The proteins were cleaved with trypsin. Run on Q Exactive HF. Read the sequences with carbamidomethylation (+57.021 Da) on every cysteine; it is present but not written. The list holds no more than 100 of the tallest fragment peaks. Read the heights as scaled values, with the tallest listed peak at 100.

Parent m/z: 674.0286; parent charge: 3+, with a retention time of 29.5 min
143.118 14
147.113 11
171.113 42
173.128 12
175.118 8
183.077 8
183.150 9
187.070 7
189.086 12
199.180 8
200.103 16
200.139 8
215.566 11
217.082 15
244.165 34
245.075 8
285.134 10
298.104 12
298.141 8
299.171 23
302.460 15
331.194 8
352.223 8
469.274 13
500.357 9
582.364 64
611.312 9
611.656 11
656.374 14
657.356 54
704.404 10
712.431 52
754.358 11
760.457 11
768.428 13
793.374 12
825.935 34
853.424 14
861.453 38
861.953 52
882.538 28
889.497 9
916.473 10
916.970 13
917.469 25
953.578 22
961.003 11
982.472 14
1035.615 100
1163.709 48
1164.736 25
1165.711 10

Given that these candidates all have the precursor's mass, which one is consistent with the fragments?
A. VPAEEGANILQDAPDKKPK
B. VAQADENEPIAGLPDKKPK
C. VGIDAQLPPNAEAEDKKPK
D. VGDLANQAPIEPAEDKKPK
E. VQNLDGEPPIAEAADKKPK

The answer is B, VAQADENEPIAGLPDKKPK. Counting the matched b and y ions gives 5 for A, 14 for B, 4 for C, 4 for D and 4 for E.

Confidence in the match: 99%
Identified fragments:
143.12: a2
147.11: y1
171.11: b2
187.07: int AD
200.10: int AQ
217.08: int DE-CO
244.17: y2
245.08: int DE
299.17: b3
469.27: int PDKK
500.36: y4
582.36: y11²⁺
712.43: y6
768.43: y14²⁺
825.94: y15²⁺
861.45: y16²⁺
861.95: y16²⁺ M+1
882.54: y8
916.47: y17-H2O²⁺
916.97: y17-NH3²⁺
917.47: y17-NH3²⁺ M+1
953.58: y9
961.00: y18²⁺
1163.71: y11